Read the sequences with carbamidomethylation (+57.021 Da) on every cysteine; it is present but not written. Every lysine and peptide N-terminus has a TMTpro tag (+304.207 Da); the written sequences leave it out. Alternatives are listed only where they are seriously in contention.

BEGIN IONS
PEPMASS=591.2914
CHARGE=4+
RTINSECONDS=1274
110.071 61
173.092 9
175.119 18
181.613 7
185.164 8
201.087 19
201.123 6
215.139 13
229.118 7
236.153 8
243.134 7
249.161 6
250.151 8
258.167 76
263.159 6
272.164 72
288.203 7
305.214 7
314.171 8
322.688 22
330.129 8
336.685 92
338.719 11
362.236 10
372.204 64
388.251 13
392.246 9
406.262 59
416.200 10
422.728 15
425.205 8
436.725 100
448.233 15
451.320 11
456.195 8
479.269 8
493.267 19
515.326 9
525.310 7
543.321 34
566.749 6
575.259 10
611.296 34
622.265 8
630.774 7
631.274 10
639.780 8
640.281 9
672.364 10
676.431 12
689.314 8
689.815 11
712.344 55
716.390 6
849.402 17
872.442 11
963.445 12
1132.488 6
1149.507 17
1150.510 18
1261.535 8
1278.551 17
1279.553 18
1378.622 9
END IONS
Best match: THEAEIVEGENHTYCIR (confident)
Calculated mass: 2361.1344 Da
Explained intensity: 79%
Bond coverage: 15 of 16
Measured neutral mass: 2361.136 Da
Order not shown by the fragments: G9-E10
What each peak is: 175.119 = y1; 288.203 = y2; 448.233 = y3; 611.296 = y4; 712.344 = y5; 849.402 = y6; 425.205 = y6²⁺; 963.445 = y7; 1149.507 = y9; 575.259 = y9²⁺; 1278.551 = y10; 639.780 = y10²⁺; 689.314 = y11²⁺; 406.262 = b1; 543.321 = b2; 272.164 = b2²⁺; 672.364 = b3; 336.685 = b3²⁺; 372.204 = b4²⁺; 872.442 = b5; 436.725 = b5²⁺; 493.267 = b6²⁺; 416.200 = y6-H2O²⁺; 1132.488 = y9-NH3; 566.749 = y9-NH3²⁺; 1261.535 = y10-NH3; 630.774 = y10-H2O²⁺; 525.310 = b2-H2O; 263.159 = b2-H2O²⁺; 515.326 = a2; 173.092 = int EA-CO; 201.087 = int EA; 201.123 = int VE-CO; 215.139 = int EI-CO; 229.118 = int VE; 243.134 = int EI; 314.171 = int AEI; 330.129 = int EAE; 110.071 = immonium H; 305.214 = whole tag; 631.274 = y10-H2O²⁺ 13C; 640.281 = y10²⁺ 13C; 689.815 = y11²⁺ 13C; 1150.510 = y9 13C; 1279.553 = y10 13C

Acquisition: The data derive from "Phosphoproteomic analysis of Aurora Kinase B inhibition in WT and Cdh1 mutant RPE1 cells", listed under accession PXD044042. Sample species: Homo sapiens. Recorded for this sample: strain: RPE1; material: cells; tmt mix: wild type and Cdh1 mutant, barasertib and untreated. Peptides were produced with trypsin as the protease. Instrument used: Orbitrap Eclipse. Fragmentation used: HCD.